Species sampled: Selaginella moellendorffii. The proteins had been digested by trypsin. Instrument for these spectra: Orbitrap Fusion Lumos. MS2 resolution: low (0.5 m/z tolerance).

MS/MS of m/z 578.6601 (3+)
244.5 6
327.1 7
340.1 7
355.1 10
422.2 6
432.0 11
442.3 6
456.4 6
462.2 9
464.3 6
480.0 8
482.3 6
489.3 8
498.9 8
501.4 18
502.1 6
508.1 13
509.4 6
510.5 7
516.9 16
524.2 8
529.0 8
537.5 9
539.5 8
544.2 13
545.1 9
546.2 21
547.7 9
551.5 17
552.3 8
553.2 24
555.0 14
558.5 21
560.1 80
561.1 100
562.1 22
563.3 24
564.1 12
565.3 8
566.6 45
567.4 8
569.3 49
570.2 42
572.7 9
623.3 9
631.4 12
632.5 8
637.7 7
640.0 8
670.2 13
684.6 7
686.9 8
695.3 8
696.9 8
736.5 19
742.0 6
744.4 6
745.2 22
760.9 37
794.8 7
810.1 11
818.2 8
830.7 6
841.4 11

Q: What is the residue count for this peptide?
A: Its length is 16 residues.

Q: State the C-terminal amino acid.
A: That is lysine (K).

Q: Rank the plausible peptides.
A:
- VDQLRPGTNGHTLVVK | good

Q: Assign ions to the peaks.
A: y14++ (760.9), b14++ (745.2), b6++ (355.1), precursor-H2O+++ (572.7), y12++ (640.0), y15++ (818.2), b4+ (456.4)

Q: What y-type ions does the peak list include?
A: y12, y14 and y15.

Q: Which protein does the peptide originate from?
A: Single-stranded DNA binding protein Ssb-like OB fold domain-containing protein (SELMODRAFT_159151, D8RNU9), residues 13 to 28.